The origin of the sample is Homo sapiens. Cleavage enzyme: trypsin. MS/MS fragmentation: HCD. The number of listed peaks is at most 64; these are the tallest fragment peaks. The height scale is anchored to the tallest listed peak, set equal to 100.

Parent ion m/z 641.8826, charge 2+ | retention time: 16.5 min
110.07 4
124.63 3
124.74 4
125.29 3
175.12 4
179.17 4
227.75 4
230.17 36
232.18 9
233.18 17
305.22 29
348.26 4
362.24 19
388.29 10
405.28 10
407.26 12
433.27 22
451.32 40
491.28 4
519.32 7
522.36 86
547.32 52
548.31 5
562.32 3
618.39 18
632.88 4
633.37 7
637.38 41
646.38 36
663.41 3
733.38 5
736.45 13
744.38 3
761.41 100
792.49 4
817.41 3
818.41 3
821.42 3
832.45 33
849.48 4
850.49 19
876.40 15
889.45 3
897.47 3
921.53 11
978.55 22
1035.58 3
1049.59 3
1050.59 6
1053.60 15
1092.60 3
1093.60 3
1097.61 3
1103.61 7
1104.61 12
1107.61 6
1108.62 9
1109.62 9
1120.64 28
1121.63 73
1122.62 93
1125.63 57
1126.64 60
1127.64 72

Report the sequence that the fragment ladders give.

The precursor is at m/z 641.8826, its charge is 2+, and its neutral mass is 1281.751 Da.

The y series is read from the C-terminus and starts from water plus a proton (19.018):
y1 451.32: +432.30 = K(+304.21)
y2 522.36: +71.04 = A
y3 637.38: +115.02 = D
y4 736.45: +99.07 = V
y5 850.49: +114.04 = N
y6 921.53: +71.04 = A
MH+ - last y ion: 361.23 = G with the terminal +304.21

b series (read from the N-terminus; start 1.007, a proton):
b1 362.24: +361.23 = G with the terminal +304.21
b2 433.27: +71.03 = A
b3 547.32: +114.05 = N
b4 646.38: +99.06 = V
b5 761.41: +115.03 = D
b6 832.45: +71.04 = A
Delta (MH+ - H2O - last b): 432.30 = K(+304.21)

The match is the peptide [TMTpro]-GANVDAK[TMTpro]. Its calculated mass is 1281.754 Da.

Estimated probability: 0.99
Fragment assignments:
b5+	761.41
y2+	522.36
b3+	547.32
y3+	637.38
y1+	451.32
b4+	646.38
b6+	832.45
whole tag	305.22
b2+	433.27
b1+	362.24
y5+	850.49
a4+	618.39
y4+	736.45
y6+	921.53
a2+	405.28
a3+	519.32
p-NH3++	633.37
p-H2O++	632.88
b5-NH3+	744.38